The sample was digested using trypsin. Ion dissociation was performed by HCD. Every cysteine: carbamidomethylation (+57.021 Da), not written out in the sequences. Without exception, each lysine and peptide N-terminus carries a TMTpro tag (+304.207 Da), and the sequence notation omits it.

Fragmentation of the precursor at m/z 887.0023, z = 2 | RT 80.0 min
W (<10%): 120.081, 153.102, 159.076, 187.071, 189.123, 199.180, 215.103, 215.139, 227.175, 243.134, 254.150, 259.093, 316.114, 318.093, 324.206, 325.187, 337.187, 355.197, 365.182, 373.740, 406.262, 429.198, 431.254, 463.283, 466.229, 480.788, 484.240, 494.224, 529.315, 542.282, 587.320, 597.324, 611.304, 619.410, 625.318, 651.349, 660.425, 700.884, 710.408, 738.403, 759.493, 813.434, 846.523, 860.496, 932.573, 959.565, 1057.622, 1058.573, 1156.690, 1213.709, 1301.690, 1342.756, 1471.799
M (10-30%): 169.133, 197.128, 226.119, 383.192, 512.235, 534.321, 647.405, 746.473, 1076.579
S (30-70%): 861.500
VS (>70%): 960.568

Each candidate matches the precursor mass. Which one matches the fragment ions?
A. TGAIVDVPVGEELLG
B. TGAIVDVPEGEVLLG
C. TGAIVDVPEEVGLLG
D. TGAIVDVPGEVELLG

A (TGAIVDVPVGEELLG). b and y ions with a match: 15 for A, 11 for B, 11 for C and 13 for D.

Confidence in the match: 99%
Peak assignments:
m/z 960.568: b7
m/z 861.500: b6
m/z 512.235: internal PVGEE
m/z 647.405: b4
m/z 383.192: internal PVGE
m/z 746.473: b5
m/z 534.321: b3
m/z 169.133: internal VP-28
m/z 197.128: internal VP
m/z 625.318: internal PVGEEL
m/z 1156.690: b9
m/z 316.114: internal GEE
m/z 254.150: internal PVG
m/z 187.071: internal GE
m/z 932.573: a7
m/z 813.434: y8
m/z 431.254: y4
m/z 159.076: internal GE-28
m/z 215.103: internal VD
m/z 1471.799: b12
m/z 429.198: internal GEEL
m/z 259.093: internal EE
m/z 406.262: b1
m/z 619.410: a4
m/z 243.134: internal EL
m/z 199.180: internal LL-28
m/z 1213.709: b10
m/z 463.283: b2
m/z 215.139: internal EL-28
m/z 189.123: y2
m/z 542.282: y5-18
m/z 1342.756: b11
m/z 1057.622: b8
m/z 227.175: internal LL